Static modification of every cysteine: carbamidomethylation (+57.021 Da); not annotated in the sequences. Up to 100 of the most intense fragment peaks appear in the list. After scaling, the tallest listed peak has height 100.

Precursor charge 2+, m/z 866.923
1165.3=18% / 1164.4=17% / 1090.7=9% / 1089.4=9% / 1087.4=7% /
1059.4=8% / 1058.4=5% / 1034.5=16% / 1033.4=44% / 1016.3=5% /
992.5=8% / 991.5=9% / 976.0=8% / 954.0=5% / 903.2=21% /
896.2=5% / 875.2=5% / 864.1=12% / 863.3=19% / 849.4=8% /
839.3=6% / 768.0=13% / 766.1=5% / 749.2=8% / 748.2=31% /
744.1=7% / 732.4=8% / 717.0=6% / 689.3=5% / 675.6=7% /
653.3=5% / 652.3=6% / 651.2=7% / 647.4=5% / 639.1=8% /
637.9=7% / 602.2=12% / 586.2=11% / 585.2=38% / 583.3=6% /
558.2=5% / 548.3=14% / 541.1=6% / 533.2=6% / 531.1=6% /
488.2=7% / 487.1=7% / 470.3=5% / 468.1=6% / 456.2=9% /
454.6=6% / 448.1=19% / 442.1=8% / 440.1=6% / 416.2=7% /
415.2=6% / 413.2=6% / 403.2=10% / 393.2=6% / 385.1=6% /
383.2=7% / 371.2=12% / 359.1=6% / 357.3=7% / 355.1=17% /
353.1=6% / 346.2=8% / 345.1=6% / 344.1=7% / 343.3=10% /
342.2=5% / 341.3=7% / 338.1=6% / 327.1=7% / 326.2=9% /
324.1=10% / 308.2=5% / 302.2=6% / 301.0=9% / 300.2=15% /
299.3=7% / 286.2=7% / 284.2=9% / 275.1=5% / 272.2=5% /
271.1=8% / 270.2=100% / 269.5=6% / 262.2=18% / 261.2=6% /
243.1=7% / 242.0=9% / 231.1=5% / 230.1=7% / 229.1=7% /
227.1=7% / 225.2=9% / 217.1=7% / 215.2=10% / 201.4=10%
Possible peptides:
* VVAIGEMGLDYHWDK	high
PTMs: none
Chemical formula: C79H117N19O23S
Bonds covered: 10 of 14
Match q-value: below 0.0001
Taxon: Bacillus subtilis
Stretches of unproven order: G8-L9, W13-K15
Fragment annotation: a3 at 242.0; b3 at 270.2; a4 at 355.1; b4 at 383.2; b5 at 440.1; y3 at 448.1; y4 at 585.2; y4+i at 586.2; y5 at 748.2; y5+i at 749.2; y13²⁺ at 768.0; y6 at 863.3; y6+i at 864.1; y8 at 1033.4; y8+i at 1034.5; y9 at 1164.4

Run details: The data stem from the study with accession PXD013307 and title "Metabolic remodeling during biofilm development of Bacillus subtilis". Derived from Bacillus subtilis subsp. subtilis NCIB 3610 = ATCC 6051 = DSM 10. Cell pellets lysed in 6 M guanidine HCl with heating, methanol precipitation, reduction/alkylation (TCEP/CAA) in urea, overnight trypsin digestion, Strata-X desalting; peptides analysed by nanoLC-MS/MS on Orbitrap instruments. Conditions of this sample: strain: NCIB 3610; material: pellicle biofilm cells; time: 28 h. Digestion was done with trypsin. Fragmentation = HCD. Fragment masses are of low resolution, good to about 0.5 m/z.